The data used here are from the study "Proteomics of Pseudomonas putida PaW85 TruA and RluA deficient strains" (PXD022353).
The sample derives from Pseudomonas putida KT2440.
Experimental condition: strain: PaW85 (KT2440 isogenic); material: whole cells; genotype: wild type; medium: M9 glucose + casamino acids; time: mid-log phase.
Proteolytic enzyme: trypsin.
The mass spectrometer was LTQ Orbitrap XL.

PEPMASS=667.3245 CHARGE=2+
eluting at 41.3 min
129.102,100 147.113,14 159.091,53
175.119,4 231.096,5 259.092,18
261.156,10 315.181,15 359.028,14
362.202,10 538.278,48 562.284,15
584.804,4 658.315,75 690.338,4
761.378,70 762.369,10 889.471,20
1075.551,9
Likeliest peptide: EEWKAQAETNK
Conf.: 0.99
Calculated mass: 1332.6310 Da | Precursor mass error: +2.6 ppm | Share of listed intensity explained: 94% | Backbone bonds with an ion: 8 of 10 | Protein match: Aspartate-semialdehyde dehydrogenase (asd, Q88LE4) | Protein positions: 241-251 | Taxon: Pseudomonas putida | Neutral mass: 1332.634 Da | Order taken from the database: A7-E8
Assigned peaks: {"129.102": "y1-H2O", "147.113": "y1", "159.091": "immonium W", "231.096": "a2", "259.092": "b2", "261.156": "y2", "315.181": "internal WK", "362.202": "y3", "538.278": "y9^2", "562.284": "y5", "658.315": "precursor-H2O^2", "690.338": "y6", "761.378": "y7", "889.471": "y8", "1075.551": "y9"}